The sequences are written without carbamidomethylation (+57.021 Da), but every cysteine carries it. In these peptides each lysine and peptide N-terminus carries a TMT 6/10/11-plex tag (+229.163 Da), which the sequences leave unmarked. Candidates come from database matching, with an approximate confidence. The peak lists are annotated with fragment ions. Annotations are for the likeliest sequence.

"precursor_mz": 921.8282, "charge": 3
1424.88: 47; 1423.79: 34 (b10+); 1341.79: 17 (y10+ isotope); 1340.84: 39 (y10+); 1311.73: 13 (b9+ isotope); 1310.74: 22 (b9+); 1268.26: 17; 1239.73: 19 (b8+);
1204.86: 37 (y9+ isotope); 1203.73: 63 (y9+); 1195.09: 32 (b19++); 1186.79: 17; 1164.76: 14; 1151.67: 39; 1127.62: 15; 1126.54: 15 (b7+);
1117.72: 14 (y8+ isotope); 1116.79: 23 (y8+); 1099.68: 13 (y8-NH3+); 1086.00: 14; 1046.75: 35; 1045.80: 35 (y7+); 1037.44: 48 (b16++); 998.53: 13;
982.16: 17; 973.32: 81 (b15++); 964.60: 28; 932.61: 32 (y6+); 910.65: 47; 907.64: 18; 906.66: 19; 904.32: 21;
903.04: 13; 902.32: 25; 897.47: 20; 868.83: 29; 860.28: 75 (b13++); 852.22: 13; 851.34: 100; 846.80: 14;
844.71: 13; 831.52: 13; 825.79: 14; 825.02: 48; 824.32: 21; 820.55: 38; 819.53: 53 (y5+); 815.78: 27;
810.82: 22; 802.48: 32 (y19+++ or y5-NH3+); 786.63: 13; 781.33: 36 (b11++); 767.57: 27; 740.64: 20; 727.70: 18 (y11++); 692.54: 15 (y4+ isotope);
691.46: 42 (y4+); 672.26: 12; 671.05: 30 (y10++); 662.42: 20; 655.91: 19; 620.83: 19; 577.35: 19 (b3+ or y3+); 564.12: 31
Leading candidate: EFAYEQEIALHSALIQNNSK [near certain, 99%]
Mods: only the fixed ones
Formula: C118[13C]8H197N29[15N]2O38
Theoretical neutral mass: 2762.4645 Da
Error: -0.6 ppm
Intensity explained: 48%
Bonds covered: 11 of 19
Source protein: Interleukin-1 receptor-like 1 (Il1rl1, P14719)
Location: 462-481

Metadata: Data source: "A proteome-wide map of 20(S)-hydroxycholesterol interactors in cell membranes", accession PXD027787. The sample originates from Mus musculus. Digestion enzyme: trypsin. Acquired with CID fragmentation. Fragment masses are of low resolution, good to about 0.5 m/z.